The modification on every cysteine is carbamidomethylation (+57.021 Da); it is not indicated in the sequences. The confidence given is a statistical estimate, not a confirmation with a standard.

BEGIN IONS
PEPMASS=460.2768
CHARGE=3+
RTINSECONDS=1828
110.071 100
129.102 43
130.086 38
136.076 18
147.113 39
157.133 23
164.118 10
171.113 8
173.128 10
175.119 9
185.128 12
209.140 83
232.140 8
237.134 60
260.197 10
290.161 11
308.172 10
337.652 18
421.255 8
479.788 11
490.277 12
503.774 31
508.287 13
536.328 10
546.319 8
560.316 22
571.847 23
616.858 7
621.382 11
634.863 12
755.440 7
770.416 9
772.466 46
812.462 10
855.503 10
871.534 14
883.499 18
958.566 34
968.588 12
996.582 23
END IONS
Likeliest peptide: HVALSVGGREILK (99%)
Share of listed intensity explained: 80%
Cleavages seen: 9 of 12
Source protein: NudC domain-containing protein 2 (NUDCD2, Q8WVJ2)
Location: 51-63
Protein's organism: Homo sapiens
Stretches of unproven order: G7-E10
Explained peaks: 147.113 (y_1 +K); 260.197 (y_2 +L); 772.466 (y_7); 871.534 (y_8 +V); 958.566 (y_9 +S); 479.788 (y_9^2+); 536.328 (y_10^2+ +L); 571.847 (y_11^2+ +A); 621.382 (y_12^2+ +V); 237.134 (b_2 +HV); 308.172 (b_3 +A); 421.255 (b_4 +L); 508.287 (b_5 +S); 503.774 (b_10^2+); 560.316 (b_11^2+ +I); 616.858 (b_12^2+ +L); 129.102 (y_1-H2O); 130.086 (y_1-NH3); 755.440 (y_7-NH3); 290.161 (b_3-H2O); 490.277 (b_5-H2O); 209.140 (a_2); 157.133 (internal AL-CO); 171.113 (internal VA); 185.128 (internal AL); 110.071 (immonium H)

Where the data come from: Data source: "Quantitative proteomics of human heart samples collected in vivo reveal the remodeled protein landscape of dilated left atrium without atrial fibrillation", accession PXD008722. Species of origin: Homo sapiens. Recorded for this sample: material: right atrium biopsy; clinical group: mitral valve regurgitation; fraction: 1. Proteins were cut into peptides with trypsin. Instrument and fragmentation method: Q Exactive, HCD.